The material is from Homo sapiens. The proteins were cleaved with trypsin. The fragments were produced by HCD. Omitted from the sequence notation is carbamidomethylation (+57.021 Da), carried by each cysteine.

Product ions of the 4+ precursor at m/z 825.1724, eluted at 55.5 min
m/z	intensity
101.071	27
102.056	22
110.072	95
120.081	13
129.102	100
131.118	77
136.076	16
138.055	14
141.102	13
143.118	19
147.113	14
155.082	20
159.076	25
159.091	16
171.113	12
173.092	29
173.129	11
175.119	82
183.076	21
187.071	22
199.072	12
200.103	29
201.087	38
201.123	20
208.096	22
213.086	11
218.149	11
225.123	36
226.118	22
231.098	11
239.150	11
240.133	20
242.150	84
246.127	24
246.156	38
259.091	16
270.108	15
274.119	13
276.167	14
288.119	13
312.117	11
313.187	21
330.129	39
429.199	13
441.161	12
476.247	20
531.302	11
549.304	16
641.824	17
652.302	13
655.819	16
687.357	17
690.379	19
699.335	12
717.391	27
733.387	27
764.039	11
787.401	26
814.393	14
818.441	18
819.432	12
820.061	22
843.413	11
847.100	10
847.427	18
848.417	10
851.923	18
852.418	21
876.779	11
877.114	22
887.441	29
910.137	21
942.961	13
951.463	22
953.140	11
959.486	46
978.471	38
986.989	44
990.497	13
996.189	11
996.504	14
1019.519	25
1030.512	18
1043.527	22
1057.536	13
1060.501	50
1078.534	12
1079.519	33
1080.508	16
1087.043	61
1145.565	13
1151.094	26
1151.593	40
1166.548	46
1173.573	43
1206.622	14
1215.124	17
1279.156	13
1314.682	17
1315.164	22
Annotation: 101.07 (imm. Q), 102.06 (imm. E), 175.12 (y1), 225.12 (b2-17), 242.15 (b2), 246.16 (y2), 312.12 (internal AEE-18), 313.19 (b3), 330.13 (internal AEE), 429.20 (internal AEEV), 531.30 (y4), 687.36 (y11^2), 787.40 (y13^2), 843.41 (y14-17^2), 851.92 (y14^2), 852.42 (b8-17), 876.78 (y23^3), 877.11 (y23^3 13C), 887.44 (y15^2), 942.96 (y16-17^2), 951.46 (y16^2), 978.47 (y17-17^2), 986.99 (y17^2), 1019.52 (y27^3), 1043.53 (y18^2), 1078.53 (y19-17^2), 1087.04 (y19^2), 1151.09 (y20^2), 1151.59 (y20^2 13C), 1206.62 (y21-17^2), 1215.12 (y21^2), 1279.16 (y22^2), 1314.68 (y23^2)
Assignment: LQAEEVAQQKSLAQAEAEKQKEEAEREAR
Probability correct: 0.99
Runners-up: none found
PTMs: none
Theoretical neutral mass: 3296.6597 Da
Precursor error: +0.2 ppm
Bonds covered: 17 of 28
Source protein: Plectin (PLEC, Q15149)
Precursor neutral mass: 3296.660 Da
Probably mixed in: DATESTARVELHSTCQTISVDR/3 at m/z 826.06, with 187.07 (b2), 288.12 (b3), 476.25 (y4), 690.38 (y6), 818.44 (y7), 1079.52 (y9), 1166.55 (y10), 1173.57 (b11)